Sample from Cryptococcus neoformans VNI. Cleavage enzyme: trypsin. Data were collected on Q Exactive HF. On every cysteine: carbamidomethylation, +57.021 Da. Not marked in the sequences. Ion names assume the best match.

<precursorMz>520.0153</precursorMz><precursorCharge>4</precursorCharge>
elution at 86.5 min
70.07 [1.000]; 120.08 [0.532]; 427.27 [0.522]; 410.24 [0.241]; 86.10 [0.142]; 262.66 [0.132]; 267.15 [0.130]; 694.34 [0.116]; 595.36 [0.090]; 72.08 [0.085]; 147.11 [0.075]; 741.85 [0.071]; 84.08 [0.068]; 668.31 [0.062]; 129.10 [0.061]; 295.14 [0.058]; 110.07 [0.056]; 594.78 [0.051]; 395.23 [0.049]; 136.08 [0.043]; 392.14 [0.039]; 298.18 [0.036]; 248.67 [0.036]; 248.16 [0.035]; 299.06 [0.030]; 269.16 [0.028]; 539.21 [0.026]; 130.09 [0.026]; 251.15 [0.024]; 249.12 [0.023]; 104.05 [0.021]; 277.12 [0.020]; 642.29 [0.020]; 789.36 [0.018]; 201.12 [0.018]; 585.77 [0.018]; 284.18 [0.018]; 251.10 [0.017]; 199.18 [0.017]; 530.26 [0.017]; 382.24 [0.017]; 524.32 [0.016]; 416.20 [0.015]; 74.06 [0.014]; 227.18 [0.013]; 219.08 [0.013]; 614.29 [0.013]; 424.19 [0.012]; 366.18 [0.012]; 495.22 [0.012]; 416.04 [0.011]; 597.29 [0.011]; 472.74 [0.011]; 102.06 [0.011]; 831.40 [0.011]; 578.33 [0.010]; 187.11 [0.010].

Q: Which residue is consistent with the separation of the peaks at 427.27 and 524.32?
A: Subtraction gives 97.05, which matches the residue mass of proline (P) (97.05).

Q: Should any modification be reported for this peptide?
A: No modifications to list.

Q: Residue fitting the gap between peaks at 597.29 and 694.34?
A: The spacing of 97.05 matches proline (P), whose residue mass is 97.05.

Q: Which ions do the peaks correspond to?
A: y1 +K 147.11, y1++ 74.06, y2 +T 248.16, y3 +F 395.23, y5 +SD 597.29, y6 +P 694.34, y7 +H 831.40, y7++ 416.20, y8++ +L 472.74, y9++ +D 530.26, y10++ +E 594.78, y11++ +F 668.31, y12++ +F 741.85, b4 427.27, b5 +P 524.32, b5++ 262.66, b6 +A 595.36, b6++ 298.18, y1-H2O 129.10, y1-NH3 130.09, y10-H2O++ 585.77, b4-NH3 410.24, b6-NH3 578.33, int FT 249.12, int LH 251.15, int FF-CO 267.15, int FE 277.12, int FF 295.14, int DLH 366.18, int FED 392.14, int FFE 424.19, int AFFE 495.22, int FFED 539.21, imm(P) 70.07, imm(K-NH3) 84.08, imm(L/I) 86.10, imm(E) 102.06, imm(H) 110.07, imm(F) 120.08

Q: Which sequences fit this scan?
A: KIANPAFFEDLHPSDFTK
P(correct): 99%
Other possibilities: nothing close